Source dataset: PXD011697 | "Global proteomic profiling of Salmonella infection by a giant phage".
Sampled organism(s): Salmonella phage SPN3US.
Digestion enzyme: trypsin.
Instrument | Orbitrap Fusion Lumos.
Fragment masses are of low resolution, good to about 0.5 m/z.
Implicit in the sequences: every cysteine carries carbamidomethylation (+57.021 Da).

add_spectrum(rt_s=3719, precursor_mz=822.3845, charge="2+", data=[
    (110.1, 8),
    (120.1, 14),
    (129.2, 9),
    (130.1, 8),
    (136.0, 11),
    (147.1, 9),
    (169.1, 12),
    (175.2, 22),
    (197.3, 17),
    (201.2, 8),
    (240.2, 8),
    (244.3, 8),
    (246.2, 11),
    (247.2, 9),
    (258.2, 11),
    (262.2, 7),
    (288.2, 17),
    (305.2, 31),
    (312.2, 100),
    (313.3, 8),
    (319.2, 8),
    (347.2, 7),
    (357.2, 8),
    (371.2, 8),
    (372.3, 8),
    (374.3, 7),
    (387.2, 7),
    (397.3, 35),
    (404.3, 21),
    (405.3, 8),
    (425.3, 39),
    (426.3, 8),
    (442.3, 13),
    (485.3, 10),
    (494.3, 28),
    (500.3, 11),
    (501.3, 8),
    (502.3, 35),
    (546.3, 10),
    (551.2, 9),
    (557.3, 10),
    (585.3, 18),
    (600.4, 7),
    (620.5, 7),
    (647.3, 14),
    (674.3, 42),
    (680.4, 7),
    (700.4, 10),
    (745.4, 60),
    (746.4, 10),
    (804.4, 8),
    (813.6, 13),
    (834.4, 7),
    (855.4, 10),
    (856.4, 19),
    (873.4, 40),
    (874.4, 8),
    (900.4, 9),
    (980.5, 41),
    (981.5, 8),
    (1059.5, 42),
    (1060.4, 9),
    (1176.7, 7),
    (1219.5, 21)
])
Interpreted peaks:
* 175.2 = y_1 +R
* 246.2 = y_2 +A
* 374.3 = y_3 +Q
* 502.3 = y_4 +Q
* 674.3 = y_6 +GD
* 745.4 = y_7 +A
* 873.4 = y_8 +Q
* 1059.5 = y_9 +W
* 1219.5 = y_10 +C
* 197.3 = b_2 +[+26.0157]-IG
* 312.2 = b_3 +D
* 425.3 = b_4 +L
* 585.3 = b_5 +C
* 357.2 = y_3-NH3
* 485.3 = y_4-NH3
* 600.4 = y_5-NH3
* 855.4 = y_8-H2O
* 856.4 = y_8-NH3
* 169.1 = a_2
* 397.3 = a_4
* 557.3 = a_5
* 813.6 = prec-H2O 2+
* 426.3 = b_4 M+1
* 746.4 = y_7 M+1
* 874.4 = y_8 M+1
* 1060.4 = y_9 M+1
Candidate: [+26.0157]-IGDLCWQAGDQQAR (probable)
Modifications: an acetaldehyde adduct on the N-terminus
Calculated mass: 1642.7522 Da
Mass error: +1.4 ppm
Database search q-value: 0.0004
Neutral mass: 1642.754 Da
Order taken from the database: I1-G2, G9-D10